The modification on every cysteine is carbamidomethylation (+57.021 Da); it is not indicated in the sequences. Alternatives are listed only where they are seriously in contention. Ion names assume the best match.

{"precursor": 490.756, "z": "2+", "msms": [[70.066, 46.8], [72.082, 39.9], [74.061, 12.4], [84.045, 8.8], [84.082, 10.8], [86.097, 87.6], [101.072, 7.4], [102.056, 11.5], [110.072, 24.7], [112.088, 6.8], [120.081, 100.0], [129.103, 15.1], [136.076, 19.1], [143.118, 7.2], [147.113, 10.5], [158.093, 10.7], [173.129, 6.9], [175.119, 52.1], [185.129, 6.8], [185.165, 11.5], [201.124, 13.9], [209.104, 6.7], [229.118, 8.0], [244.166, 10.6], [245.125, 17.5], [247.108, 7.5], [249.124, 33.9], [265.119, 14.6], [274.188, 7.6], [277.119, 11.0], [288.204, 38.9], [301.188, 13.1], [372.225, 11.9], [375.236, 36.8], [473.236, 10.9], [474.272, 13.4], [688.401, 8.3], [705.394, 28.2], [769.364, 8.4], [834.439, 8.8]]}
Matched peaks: imm L/I at 86.10; y1 at 175.12; y2 at 288.20; imm Y at 136.08; a2 at 265.12; y4 at 474.27; imm T at 74.06; a1 at 102.06; y1-NH3 at 158.09; y7-NH3 at 834.44; imm E-H2O at 84.05; y6 at 688.40; imm R-NH3 at 112.09
Peptide: EYTLADLR [98%]
Monoisotopic mass: 979.4975 Da
Share of listed intensity explained: 36%
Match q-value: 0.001
Protein match: Thiol-disulfide oxidoreductase YkuV (ykuV, A0ABY3Z2H3)
Residues: 33-40
Species: Streptomyces rimosus
Measured neutral mass: 979.497 Da

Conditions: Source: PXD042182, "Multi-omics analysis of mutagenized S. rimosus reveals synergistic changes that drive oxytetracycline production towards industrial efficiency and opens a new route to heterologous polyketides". The sample was taken from Streptomyces rimosus subsp. rimosus. Recorded for this sample: material: cells. The protein sample was treated with trypsin for digestion. The data come from Q Exactive HF. The peak lists were processed by MaxQuant, which moves fragments of known charge to their 1+ m/z.